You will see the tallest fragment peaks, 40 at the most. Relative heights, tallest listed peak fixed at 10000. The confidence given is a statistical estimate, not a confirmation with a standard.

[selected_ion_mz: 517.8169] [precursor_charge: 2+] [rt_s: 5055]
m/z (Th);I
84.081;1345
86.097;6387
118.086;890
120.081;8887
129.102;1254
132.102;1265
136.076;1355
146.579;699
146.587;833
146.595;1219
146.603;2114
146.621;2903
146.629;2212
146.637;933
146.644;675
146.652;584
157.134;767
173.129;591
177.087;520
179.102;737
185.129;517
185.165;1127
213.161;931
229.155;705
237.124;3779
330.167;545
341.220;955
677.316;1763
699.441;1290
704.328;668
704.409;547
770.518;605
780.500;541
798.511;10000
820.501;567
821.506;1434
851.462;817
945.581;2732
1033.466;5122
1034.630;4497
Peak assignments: [(237.124, "y2"), (699.441, "b7"), (798.511, "b8"), (945.581, "b9"), (341.220, "b7-H2O^2"), (780.500, "b8-H2O"), (770.518, "a8"), (1034.630, "precursor"), (84.081, "imm K-NH3"), (86.097, "imm L/I"), (120.081, "imm F")]
Candidate: KLLSLSGVFA
Posterior probability: 0.90
Mods: none | Theoretical neutral mass: 1033.6172 Da | Precursor error: +2.0 ppm | Matched intensity: 54% | Bonds covered: 3 of 9 | Protein match: Pseudouridylate synthase TRUB1 (TRUB1, Q8WWH5) | Precursor neutral mass: 1033.619 Da

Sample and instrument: Species sampled: Homo sapiens. Conditions of this sample: run type: fraction series; strain: SK-N-MC expressing HLA-A*02:01; material: cells; health: Ewing sarcoma; treatment: untreated; extract: HLA class I peptides (bb7.2 immunoprecipitation); fraction: 3. Prep note: protease digestion skipped. MS used: Orbitrap Fusion.